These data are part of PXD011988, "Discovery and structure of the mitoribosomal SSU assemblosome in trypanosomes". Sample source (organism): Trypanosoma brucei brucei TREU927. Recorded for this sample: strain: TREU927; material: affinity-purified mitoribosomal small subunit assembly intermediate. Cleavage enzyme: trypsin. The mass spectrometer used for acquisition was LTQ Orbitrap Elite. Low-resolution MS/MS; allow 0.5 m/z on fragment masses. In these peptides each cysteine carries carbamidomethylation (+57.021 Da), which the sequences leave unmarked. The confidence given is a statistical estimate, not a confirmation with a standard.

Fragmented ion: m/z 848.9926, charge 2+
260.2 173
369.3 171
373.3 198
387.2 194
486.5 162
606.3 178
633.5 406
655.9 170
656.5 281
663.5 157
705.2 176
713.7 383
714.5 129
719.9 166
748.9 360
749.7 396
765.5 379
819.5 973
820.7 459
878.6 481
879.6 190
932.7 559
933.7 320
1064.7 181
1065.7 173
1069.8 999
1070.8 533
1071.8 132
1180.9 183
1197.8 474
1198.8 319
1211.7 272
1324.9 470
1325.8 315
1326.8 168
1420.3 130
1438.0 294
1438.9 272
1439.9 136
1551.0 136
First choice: SLADLQHIWFLLLK
Certainty: 0.99
Elemental formula: C83H129N19O19
Explained intensity: 82%
Bonds covered: 12 of 13
Protein: Large ribosomal subunit protein uL29m (Tb09.160.5240, Q38EM7)
Organism: Trypanosoma brucei
Residues the ladder does not order: S1-L2
Interpreted peaks: y2 at 260.2, y3 at 373.3, y4 at 486.5, y5 at 633.5, y6 at 819.5, y7 at 932.7, y8 at 1069.8, y9 at 1197.8, y10^2 at 655.9, y11^2 at 713.7, y12^2 at 748.9, b4 at 387.2, b7 at 765.5, b8 at 878.6, b9 at 1064.7, b10 at 1211.7, b10^2 at 606.3, b11 at 1324.9, b12 at 1438.0, b13 at 1551.0, b4-H2O at 369.3, y6 M+1 at 820.7, b8 M+1 at 879.6, y7 M+1 at 933.7, y8 M+1 at 1070.8, y9 M+1 at 1198.8, b11 M+1 at 1325.8, b12 M+1 at 1438.9